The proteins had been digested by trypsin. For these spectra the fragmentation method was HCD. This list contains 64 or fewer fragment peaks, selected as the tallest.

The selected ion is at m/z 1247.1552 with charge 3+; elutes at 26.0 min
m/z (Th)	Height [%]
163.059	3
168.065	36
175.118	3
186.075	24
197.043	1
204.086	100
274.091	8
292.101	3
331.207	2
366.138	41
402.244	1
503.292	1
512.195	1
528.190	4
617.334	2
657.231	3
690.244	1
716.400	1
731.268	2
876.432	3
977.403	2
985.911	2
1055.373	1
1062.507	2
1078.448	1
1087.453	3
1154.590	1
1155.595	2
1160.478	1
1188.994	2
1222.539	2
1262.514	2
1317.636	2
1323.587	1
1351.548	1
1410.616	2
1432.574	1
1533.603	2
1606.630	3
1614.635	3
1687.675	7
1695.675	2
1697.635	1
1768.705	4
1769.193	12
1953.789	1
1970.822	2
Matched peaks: no ion series assigned
Top hit: no reliable match
Observed mass: 3738.444 Da